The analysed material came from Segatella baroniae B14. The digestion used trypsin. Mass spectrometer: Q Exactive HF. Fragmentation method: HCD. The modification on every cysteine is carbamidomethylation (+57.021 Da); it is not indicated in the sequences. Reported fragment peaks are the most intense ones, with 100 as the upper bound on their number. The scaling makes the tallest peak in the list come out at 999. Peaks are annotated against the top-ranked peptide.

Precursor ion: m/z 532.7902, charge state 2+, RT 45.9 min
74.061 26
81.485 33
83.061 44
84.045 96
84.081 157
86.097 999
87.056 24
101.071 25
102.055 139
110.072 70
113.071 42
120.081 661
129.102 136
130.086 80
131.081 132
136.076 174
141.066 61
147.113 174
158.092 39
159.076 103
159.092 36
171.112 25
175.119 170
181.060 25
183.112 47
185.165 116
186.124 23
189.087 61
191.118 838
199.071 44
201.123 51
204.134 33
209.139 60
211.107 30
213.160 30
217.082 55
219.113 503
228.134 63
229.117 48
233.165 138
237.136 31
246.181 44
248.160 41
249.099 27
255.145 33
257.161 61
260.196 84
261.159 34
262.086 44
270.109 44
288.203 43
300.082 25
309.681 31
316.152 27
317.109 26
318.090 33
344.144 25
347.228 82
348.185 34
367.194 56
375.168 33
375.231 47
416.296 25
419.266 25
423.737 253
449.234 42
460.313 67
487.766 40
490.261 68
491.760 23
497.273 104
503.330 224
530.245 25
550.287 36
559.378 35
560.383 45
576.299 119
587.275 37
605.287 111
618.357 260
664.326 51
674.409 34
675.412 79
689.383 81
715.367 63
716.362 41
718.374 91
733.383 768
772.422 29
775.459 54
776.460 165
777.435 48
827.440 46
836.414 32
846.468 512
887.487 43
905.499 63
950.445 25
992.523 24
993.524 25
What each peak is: 147.113 [y(1)+ +K], 416.296 [y(3)+ +LR], 503.330 [y(4)+ +S], 618.357 [y(5)+ +D], 309.681 [y(5)++], 733.383 [y(6)+ +D], 367.194 [y(6)++], 846.468 [y(7)+ +I], 423.737 [y(7)++], 497.273 [y(8)++ +F], 219.113 [b(2)+ +AF], 129.102 [y(1)-H2O+], 130.086 [y(1)-NH3+], 715.367 [y(6)-H2O+], 716.362 [y(6)-NH3+], 191.118 [a(2)+], 183.112 [int(SL-H2O)], 201.123 [int(SL)], 229.117 [int(ID)], 233.165 [int(FI-CO)], 261.159 [int(FI)], 300.082 [int(DDS-H2O)], 316.152 [int(DSL)], 318.090 [int(DDS)], 344.144 [int(IDD)], 84.081 [imm. K-NH3], 86.097 [imm. L/I], 120.081 [imm. F]
Best hit: AFIDDSLRK (99%)
Explained intensity: 61%; Backbone bonds with an ion: 7 of 8; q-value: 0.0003; Source protein: ATP synthase subunit b (atpF, D8DW39); Neutral mass: 1063.566 Da; Stretches of unproven order: L7-R8
Probable second peptide in the scan: ASETDVLTVK (2+), giving 159.076 [b(2)+], 246.181 [y(2)+], 347.228 [y(3)+], 460.313 [y(4)+], 559.378 [y(5)+], 674.409 [y(6)+], 775.459 [y(7)+]